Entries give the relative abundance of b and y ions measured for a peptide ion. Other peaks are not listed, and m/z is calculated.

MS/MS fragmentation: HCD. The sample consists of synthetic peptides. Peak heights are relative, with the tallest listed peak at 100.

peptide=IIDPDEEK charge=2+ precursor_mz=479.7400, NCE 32
147.1128  3% "y1"
227.1754  12% "b2"
276.1554  8% "y2"
309.1425  2% "y5 2+"
342.2024  4% "b3"
405.1980  8% "y3"
520.2249  7% "y4"
617.2777  100% "y5"
732.3046  39% "y6"
845.3887  12% "y7"

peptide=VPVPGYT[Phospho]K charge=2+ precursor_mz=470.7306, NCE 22
147.1128  6% "y1"
197.1284  62% "b2"
296.1969  45% "b3"
323.1358  6% "y5 2+"
372.6700  3% "y6 2+"
421.1964  71% "y7 2+"
548.2116  3% "y4"
613.3344  4% "b6"
645.2643  100% "y5"
744.3328  18% "y6"
841.3856  18% "y7"

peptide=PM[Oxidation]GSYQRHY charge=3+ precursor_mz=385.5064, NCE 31
182.0812  51% "y1"
238.1242  3% "y3 2+"
245.0954  16% "b2"
302.1169  4% "b3"
302.1535  4% "y4 2+"
319.1401  23% "y2"
383.6852  22% "y5 2+"
389.1489  16% "b4"
418.6896  29% "b7 2+"
427.2012  27% "y6 2+"
455.7119  100% "y7 2+"
475.2412  33% "y3"
487.2191  12% "b8 2+"
529.2296  26% "y8 2+"
552.2123  3% "b5"
603.2997  49% "y4"
766.3631  27% "y5"
836.3719  8% "b7"
853.3951  16% "y6"
910.4166  14% "y7"

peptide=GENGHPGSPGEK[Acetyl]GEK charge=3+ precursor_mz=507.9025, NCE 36
147.1128  14% "y1"
167.0921  7% "y3 2+"
187.0713  43% "b2"
276.1554  4% "y2"
333.1768  18% "y3"
393.7032  39% "y7 2+"
495.1946  14% "b5"
503.2824  36% "y4"
514.2563  14% "y10 2+"
582.7858  5% "y11 2+"
632.3250  12% "y5"
649.2689  5% "b7"
668.3180  12% "y13 2+"
689.3464  48% "y6"
736.3009  6% "b8"
786.3992  58% "y7"
833.3536  2% "b9"
873.4312  13% "y8"
930.4527  16% "y9"
1027.5055  100% "y10"

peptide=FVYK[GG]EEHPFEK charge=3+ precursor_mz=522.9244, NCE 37
147.1128  19% "y1"
247.1441  17% "b2"
260.6419  4% "y4 2+"
276.1554  24% "y2"
423.2238  23% "y3"
520.2766  100% "y4"
579.2829  14% "y8 2+"
657.3355  12% "y5"
660.8146  16% "y9 2+"
786.3781  14% "y6"
915.4207  41% "y7"
1157.5586  14% "y8"

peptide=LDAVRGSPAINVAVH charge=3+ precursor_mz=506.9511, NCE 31
156.0768  100% "y1"
229.1183  17% "b2"
255.1452  24% "y2"
270.1505  1% "y5 2+"
300.1554  2% "b3"
326.1823  25% "y3"
326.6925  4% "y6 2+"
350.1928  7% "b7 2+"
398.7192  7% "b8 2+"
399.2238  4% "b4"
410.7374  7% "y8 2+"
425.2507  17% "y4"
434.2378  9% "b9 2+"
490.7798  2% "b10 2+"
539.2936  40% "y5"
547.8013  3% "b11 2+"
555.3250  2% "b5"
560.8147  1% "y11 2+"
597.3355  2% "b12 2+"
610.3489  4% "y12 2+"
612.3464  1% "b6"
645.8675  24% "y13 2+"
652.3777  13% "y6"
699.3784  20% "b7"
703.3810  19% "y14 2+"
723.4148  5% "y7"
820.4676  2% "y8"
867.4683  70% "b9"
980.5524  7% "b10"
1094.5953  3% "b11"